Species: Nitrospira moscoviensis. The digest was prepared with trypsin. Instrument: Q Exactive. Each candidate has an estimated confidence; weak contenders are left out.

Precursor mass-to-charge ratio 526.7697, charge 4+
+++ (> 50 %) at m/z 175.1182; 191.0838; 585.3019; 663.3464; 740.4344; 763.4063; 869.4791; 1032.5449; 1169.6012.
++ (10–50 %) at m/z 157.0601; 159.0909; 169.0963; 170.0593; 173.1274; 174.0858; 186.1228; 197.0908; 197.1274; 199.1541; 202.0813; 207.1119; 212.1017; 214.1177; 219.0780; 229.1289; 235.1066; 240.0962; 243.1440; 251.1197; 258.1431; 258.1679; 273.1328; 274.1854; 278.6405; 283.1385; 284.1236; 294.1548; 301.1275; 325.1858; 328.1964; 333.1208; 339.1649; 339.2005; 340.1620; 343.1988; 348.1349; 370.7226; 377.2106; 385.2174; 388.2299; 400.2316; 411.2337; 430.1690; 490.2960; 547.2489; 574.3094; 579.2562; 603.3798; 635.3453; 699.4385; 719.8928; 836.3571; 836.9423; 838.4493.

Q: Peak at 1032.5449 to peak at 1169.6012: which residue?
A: Observed 137.0563, residue mass 137.0589, matched to histidine (H).

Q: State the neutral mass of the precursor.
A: 2103.050 Da, which is the difference m/z − 1.00728 multiplied by 4.

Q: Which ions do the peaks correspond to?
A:
  175.12 y1
  377.21 y3
  490.30 y4
  603.38 y5
  740.43 y6
  370.72 y6++
  869.48 y7
  1032.54 y8
  1169.60 y9
  585.30 y9++
  663.35 y11++
  719.89 y12++
  763.41 y13++
  836.94 y14++
  214.12 b2
  579.26 b5
  197.09 b2-NH3
  283.14 b3-H2O
  284.12 b3-NH3
  186.12 a2
  174.09 NS-CO internal
  191.08 SM-CO internal
  202.08 NS internal
  207.11 FS-CO internal
  219.08 SM internal
  235.11 FS internal
  258.14 SLG internal
  273.13 HY-CO internal
  294.15 GVH internal
  301.13 HY internal
  333.12 NSM internal
  430.17 HYE internal

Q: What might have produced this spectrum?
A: VNSMFSLGVHYEHLLTTR (very high, 99%)

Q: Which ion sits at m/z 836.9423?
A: The identity of the m/z 836.9423 peak is y14++: the last 14 residues (FSLGVHYEHLLTTR), charge 2+.